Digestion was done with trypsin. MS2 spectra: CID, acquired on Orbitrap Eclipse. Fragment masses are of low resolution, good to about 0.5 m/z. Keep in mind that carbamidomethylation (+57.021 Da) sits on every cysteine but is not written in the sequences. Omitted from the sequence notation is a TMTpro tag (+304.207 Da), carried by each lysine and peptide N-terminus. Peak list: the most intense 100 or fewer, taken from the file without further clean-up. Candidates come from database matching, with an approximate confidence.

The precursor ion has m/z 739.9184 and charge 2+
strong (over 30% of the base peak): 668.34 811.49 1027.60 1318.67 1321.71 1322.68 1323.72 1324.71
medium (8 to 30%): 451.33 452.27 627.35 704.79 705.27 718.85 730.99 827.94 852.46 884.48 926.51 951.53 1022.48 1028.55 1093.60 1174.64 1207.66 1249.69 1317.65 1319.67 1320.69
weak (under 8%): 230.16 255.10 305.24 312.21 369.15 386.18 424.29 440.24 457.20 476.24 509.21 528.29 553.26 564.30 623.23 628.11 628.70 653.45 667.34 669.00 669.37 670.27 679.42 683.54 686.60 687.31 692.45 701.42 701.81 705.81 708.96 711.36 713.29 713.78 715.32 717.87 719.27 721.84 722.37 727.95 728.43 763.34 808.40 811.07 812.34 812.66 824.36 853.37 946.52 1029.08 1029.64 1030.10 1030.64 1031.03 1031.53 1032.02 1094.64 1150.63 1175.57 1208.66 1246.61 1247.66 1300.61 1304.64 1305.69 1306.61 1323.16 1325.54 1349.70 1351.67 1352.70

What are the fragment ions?
255.10 = y2-NH3; 312.21 = y3-NH3; 369.15 = y4-NH3; 386.18 = y4; 424.29 = a1; 440.24 = y5-NH3; 452.27 = b1; 457.20 = y5; 528.29 = y6; 553.26 = b2; 627.35 = y7; 668.34 = b3; 711.36 = a4; 730.99 = prec-H2O++; 811.49 = y9; 812.34 = y9 isotope; 852.46 = b5; 853.37 = b5 isotope; 926.51 = y10; 951.53 = b6; 1022.48 = b7; 1027.60 = y11; 1028.55 = y11 isotope; 1093.60 = b8; 1094.64 = b8 isotope; 1150.63 = b9; 1207.66 = b10; 1208.66 = b10 isotope; 1304.64 = b11; 1305.69 = b11 isotope

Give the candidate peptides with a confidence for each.
FTDAIVAAGGPR (99%)

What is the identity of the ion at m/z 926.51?
m/z 926.51 is labelled y10, which refers to the last 10 residues (DAIVAAGGPR), charge 1+.